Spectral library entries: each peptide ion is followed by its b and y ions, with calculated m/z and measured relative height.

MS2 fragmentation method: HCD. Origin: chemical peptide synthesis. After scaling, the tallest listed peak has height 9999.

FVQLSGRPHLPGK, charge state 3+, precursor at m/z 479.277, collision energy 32
147.113|1407 "y1",204.134|1384 "y2",247.144|1761 "b2"
301.187|9999 "y3",375.203|852 "b3",402.746|37 "y7^2"
414.271|736 "y4",431.256|571 "y8^2",474.772|2214 "y9^2"
488.287|44 "b4",511.780|126 "b9^2",531.314|3239 "y10^2"
551.330|29 "y5",568.322|43 "b10^2",595.344|4338 "y11^2"
644.878|1091 "y12^2",861.505|1433 "y8",948.537|1288 "y9"
1061.621|394 "y10"

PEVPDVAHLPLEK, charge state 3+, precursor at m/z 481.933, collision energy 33
147.113|3022 "y1",227.103|9169 "b2",276.155|1344 "y2"
326.171|4135 "b3",368.721|1980 "y6^2",389.239|549 "y3"
404.240|649 "y7^2",423.211|2695 "b8^2",453.774|1400 "y8^2"
479.753|1323 "b9^2",486.292|6596 "y4",511.287|709 "y9^2"
528.280|291 "b10^2",538.251|1717 "b5",559.814|9999 "y10^2"
599.376|2303 "y5",609.348|2496 "y11^2",637.319|687 "b6"
673.869|355 "y12^2",708.356|1222 "b7",736.435|2071 "y6"
807.472|1700 "y7",845.415|327 "b8",906.541|526 "y8"
958.499|230 "b9",1021.568|581 "y9",1118.620|1050 "y10"

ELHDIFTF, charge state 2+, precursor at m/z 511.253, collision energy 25
166.086|9999 "y1",243.134|80 "b2",267.134|5976 "y2"
304.656|28 "b5^2",378.190|213 "b6^2",380.193|528 "b3"
414.202|199 "y3",428.714|746 "b7^2",495.220|1494 "b4"
608.304|3833 "b5",755.372|6782 "b6",779.372|50 "y6"
856.420|4648 "b7"

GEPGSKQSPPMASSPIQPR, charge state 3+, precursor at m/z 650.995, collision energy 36
175.119|724 "y1",187.071|1285 "b2",272.172|1999 "y2"
305.687|2744 "y5^2",400.230|1339 "y3",434.712|818 "b9^2"
483.238|601 "b10^2",513.314|1315 "y4",590.811|2223 "y11^2"
610.367|9999 "y5",697.399|3310 "y6",771.363|1274 "b8"
784.431|7465 "y7",834.430|205 "y16^2",855.468|6318 "y8"
882.957|869 "y17^2",986.509|2250 "y9",1083.562|3708 "y10"
1180.614|2001 "y11",1267.646|748 "y12",1395.705|202 "y13"

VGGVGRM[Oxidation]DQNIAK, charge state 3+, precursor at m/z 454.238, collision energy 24
147.113|226 "y1",157.097|559 "b2",214.119|164 "b3"
218.150|230 "y2",313.187|50 "b4",331.234|38 "y3"
515.740|40 "b10^2",524.764|872 "y9^2",572.282|314 "b11^2"
573.336|147 "y5",574.298|274 "y10^2",602.809|2788 "y11^2"
631.320|9999 "y12^2"

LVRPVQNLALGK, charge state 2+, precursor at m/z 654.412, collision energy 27
147.113|7167 "y1",204.134|9999 "y2",317.218|6547 "y3"
369.261|1705 "b3",388.255|2129 "y4",404.245|1854 "b7^2"
460.787|4787 "b8^2",496.306|4194 "b9^2",807.484|1787 "b7"
920.568|1316 "b8",939.562|2214 "y9",991.605|9306 "b9"
1104.689|9838 "b10",1161.710|4062 "b11"